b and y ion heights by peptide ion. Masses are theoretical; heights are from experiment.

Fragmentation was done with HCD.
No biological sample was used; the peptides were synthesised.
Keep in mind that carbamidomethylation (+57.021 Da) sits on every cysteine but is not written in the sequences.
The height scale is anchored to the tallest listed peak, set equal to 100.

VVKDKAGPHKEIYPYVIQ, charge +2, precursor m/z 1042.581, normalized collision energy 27
913.004 (100) "b16(2+)";
969.546 (71) "b17(2+)";
1465.816 (39) "b13";
619.345 (32) "y5";
863.470 (24) "b15(2+)";
1302.753 (15) "b12";
260.160 (14) "y2";
782.408 (12) "y6";
147.076 (9) "y1";
733.412 (8) "b13(2+)";
442.266 (7) "b4";
641.398 (7) "b6";
781.938 (7) "b14(2+)";
932.531 (6) "b9";
1060.626 (6) "b10";
1825.001 (6) "b16";
570.361 (4) "b5";
698.420 (4) "b7";
1443.763 (4) "y12";
943.512 (3) "y16(2+)";
1024.535 (3) "y8";
1189.669 (3) "b11";
1386.742 (3) "y11";
1514.800 (3) "y13";
1725.932 (3) "b15";
199.144 (2) "b2";
359.229 (2) "y3";
522.292 (2) "y4";
651.880 (2) "b12(2+)";
1152.630 (2) "y9";
879.465 (1) "y15(2+)";
895.492 (1) "y7"

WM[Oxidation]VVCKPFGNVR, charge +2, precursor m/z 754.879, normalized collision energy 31
689.373 (100) "y6";
977.499 (67) "y8";
1076.567 (46) "y9";
334.122 (45) "b2";
1175.635 (45) "y10";
433.190 (34) "b3";
817.468 (26) "y7";
588.321 (22) "y10(2+)";
661.839 (15) "y11(2+)";
175.119 (12) "y1";
538.787 (8) "y9(2+)";
532.259 (7) "b4";
445.252 (6) "y4";
489.253 (6) "y8(2+)";
592.320 (4) "y5";
274.187 (3) "y2";
692.289 (2) "b5"

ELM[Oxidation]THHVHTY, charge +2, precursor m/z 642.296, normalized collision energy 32
283.129 (100) "y2";
420.188 (89) "y3";
501.235 (80) "b8(2+)";
656.315 (55) "y5";
864.403 (50) "b7";
765.335 (45) "b6";
182.081 (40) "y1";
551.759 (36) "b9(2+)";
894.422 (35) "y7";
521.232 (32) "y8(2+)";
243.134 (28) "b2";
793.374 (24) "y6";
519.256 (22) "y4";
628.276 (22) "b5";
1041.457 (19) "y8";
1001.462 (18) "b8";
390.169 (17) "b3";
577.774 (12) "y9(2+)";
447.714 (10) "y7(2+)"

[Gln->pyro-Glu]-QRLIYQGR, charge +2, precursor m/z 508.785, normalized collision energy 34
523.262 (100) "y4";
268.140 (57) "b2";
749.430 (52) "y6";
636.346 (36) "y5";
494.309 (33) "b4";
360.199 (25) "y3";
657.372 (24) "b5";
175.119 (23) "y1";
232.140 (17) "y2";
785.430 (16) "b6";
842.452 (11) "b7";
381.224 (8) "b3";
318.677 (2) "y5(2+)";
421.730 (1) "b7(2+)"

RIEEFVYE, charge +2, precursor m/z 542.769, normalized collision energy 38
675.346 (100) "b5";
528.278 (67) "b4";
774.414 (58) "b6";
311.124 (48) "y2";
148.060 (41) "y1";
399.235 (9) "b3";
937.478 (7) "b7";
270.192 (2) "b2"

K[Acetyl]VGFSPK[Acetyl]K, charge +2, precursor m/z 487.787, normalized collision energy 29
705.393 (100) "y6";
414.271 (37) "y3";
270.181 (19) "b2";
804.461 (17) "y7";
501.303 (14) "y4";
147.113 (10) "y1";
327.203 (7) "b3";
317.218 (5) "y2";
648.372 (5) "y5";
561.303 (2) "b5";
828.461 (2) "b7";
474.271 (1) "b4"

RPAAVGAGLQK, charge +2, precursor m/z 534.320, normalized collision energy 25
793.468 (100) "b9";
921.526 (86) "b10";
147.113 (60) "y1";
680.384 (59) "b8";
275.171 (40) "y2";
911.531 (33) "y10";
623.362 (23) "b7";
397.238 (20) "b9(2+)";
495.304 (18) "b5";
461.267 (14) "b10(2+)";
340.696 (12) "b8(2+)";
573.336 (12) "y6";
445.277 (8) "y4";
388.255 (7) "y3";
396.235 (7) "b4";
552.325 (7) "b6";
254.161 (6) "b2";
312.185 (5) "b7(2+)";
672.404 (4) "y7";
814.478 (4) "y9";
516.314 (3) "y5";
325.198 (2) "b3";
456.269 (2) "y10(2+)"

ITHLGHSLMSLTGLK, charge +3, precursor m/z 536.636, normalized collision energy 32
749.423 (100) "y7";
697.385 (73) "y13(2+)";
618.382 (68) "y6";
747.909 (48) "y14(2+)";
147.113 (47) "y1";
373.701 (45) "b7(2+)";
628.855 (36) "y12(2+)";
949.539 (34) "y9";
352.198 (31) "b3";
330.185 (29) "b6(2+)";
215.139 (28) "b2";
862.507 (26) "y8";
1143.619 (26) "y11";
317.218 (21) "y3";
418.266 (21) "y4";
430.243 (18) "b8(2+)";
746.394 (17) "b7";
572.313 (16) "y11(2+)";
539.279 (15) "b10(2+)";
260.197 (13) "y2";
531.350 (12) "y5";
543.802 (10) "y10(2+)";
659.362 (9) "b6";
731.398 (8) "b14(2+)";
859.478 (7) "b8";
495.763 (6) "b9(2+)";
1256.703 (6) "y12";
375.215 (4) "y7(2+)";
522.303 (4) "b5";
646.345 (4) "b12(2+)";
674.856 (4) "b13(2+)";
1086.598 (3) "y10"

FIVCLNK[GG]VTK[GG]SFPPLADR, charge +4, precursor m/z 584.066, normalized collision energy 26
334.690 (100) "y6(2+)";
668.373 (90) "y6";
571.320 (87) "y5";
261.160 (35) "b2";
691.702 (26) "y16(3+)";
361.183 (14) "y3";
474.267 (12) "y4";
623.333 (12) "y10(2+)";
833.443 (9) "b12(2+)";
902.473 (9) "y8";
360.228 (7) "b3";
815.441 (7) "y7";
907.500 (7) "y14(2+)";
286.164 (6) "y5(2+)";
658.679 (6) "y15(3+)";
672.867 (6) "y11(2+)";
175.119 (5) "y1";
495.265 (5) "b7(2+)";
572.809 (5) "y9(2+)";
588.315 (5) "b13(3+)";
633.343 (5) "b5";
850.958 (5) "y13(2+)";
520.259 (4) "b4";
989.524 (4) "b7";
555.964 (3) "b12(3+)";
605.336 (3) "y14(3+)";
747.386 (3) "b6";
759.909 (3) "b11(2+)";
793.936 (3) "y12(2+)";
987.515 (3) "y15(2+)";
290.146 (2) "y2";
408.224 (2) "y7(2+)";
544.800 (2) "b8(2+)";
595.324 (2) "b9(2+)";
716.392 (2) "b10(2+)";
930.495 (2) "b14(2+)";
1088.592 (2) "b8";
881.969 (1) "b13(2+)"

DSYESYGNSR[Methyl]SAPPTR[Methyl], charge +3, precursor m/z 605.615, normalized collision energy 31
660.836 (100) "y12(2+)";
725.358 (74) "y13(2+)";
617.320 (30) "y11(2+)";
535.789 (25) "y10(2+)";
806.889 (25) "y14(2+)";
484.288 (6) "y4";
203.066 (5) "b2";
189.135 (4) "y1";
366.130 (3) "b3";
642.357 (3) "y6";
450.257 (2) "y8(2+)";
495.172 (2) "b4";
507.278 (2) "y9(2+)";
242.648 (1) "y4(2+)";
387.235 (1) "y3";
555.325 (1) "y5"

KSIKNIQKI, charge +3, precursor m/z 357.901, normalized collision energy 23
472.300 (100) "y8(2+)";
260.197 (14) "y2";
372.242 (13) "y6(2+)";
388.255 (13) "y3";
428.784 (13) "y7(2+)";
501.340 (13) "y4";
615.382 (12) "y5";
743.477 (12) "y6";
470.801 (11) "b8(2+)";
132.102 (10) "y1";
329.218 (8) "b3";
457.313 (8) "b4";
812.499 (8) "b7";
406.753 (4) "b7(2+)";
251.173 (3) "y4(2+)";
342.724 (3) "b6(2+)";
286.182 (2) "b5(2+)";
308.195 (2) "y5(2+)";
216.134 (1) "b2";
229.160 (1) "b4(2+)";
571.356 (1) "b5"